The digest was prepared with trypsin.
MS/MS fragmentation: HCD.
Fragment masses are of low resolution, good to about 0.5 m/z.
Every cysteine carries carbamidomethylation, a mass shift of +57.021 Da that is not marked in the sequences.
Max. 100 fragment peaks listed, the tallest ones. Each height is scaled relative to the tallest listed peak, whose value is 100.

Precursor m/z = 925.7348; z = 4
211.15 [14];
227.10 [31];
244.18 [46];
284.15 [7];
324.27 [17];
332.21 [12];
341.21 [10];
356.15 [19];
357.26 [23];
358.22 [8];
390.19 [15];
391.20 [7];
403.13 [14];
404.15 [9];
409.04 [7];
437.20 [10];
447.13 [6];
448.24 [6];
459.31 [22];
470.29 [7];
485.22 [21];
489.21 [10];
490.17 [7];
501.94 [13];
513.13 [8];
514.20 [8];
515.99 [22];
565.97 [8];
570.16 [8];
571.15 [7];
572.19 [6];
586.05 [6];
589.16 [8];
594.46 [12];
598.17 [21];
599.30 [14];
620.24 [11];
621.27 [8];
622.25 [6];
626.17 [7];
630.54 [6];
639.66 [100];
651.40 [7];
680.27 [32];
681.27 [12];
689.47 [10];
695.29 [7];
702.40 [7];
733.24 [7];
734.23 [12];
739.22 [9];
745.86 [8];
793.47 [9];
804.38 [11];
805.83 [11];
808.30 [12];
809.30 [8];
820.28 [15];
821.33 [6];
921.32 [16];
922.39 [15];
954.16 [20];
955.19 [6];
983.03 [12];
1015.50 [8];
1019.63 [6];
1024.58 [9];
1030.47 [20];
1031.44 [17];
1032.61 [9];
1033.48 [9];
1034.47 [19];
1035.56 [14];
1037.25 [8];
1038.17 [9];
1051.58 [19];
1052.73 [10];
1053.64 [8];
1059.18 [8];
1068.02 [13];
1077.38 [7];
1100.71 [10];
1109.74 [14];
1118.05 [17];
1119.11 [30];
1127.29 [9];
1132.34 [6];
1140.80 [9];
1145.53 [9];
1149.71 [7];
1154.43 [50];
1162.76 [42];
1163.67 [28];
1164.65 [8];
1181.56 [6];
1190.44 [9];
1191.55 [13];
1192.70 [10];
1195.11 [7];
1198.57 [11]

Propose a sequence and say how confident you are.
QRYWGEPIPVIHWEDGTSTAVPEEELPLILPK (near certain)

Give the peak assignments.
639.66 [y11^2+], 244.18 [y2], 1162.76 [b20^2+], 680.27 [y6], 227.10 [y2-NH3], 357.26 [y3], 515.99 [b8^2+], 459.31 [b7^2+], 1030.47 [b8], 954.16 [b15^2+], 1051.58 [y9], 820.28 [b6], 681.27 [y6 13C], 1052.73 [y9 13C], 793.47 [y7], 1033.48 [y9-H2O or b17^2+], 1127.29 [b19^2+ or b9], 470.29 [y4], 821.33 [b6 13C], 448.24 [b3], 1019.63 [y19^2+]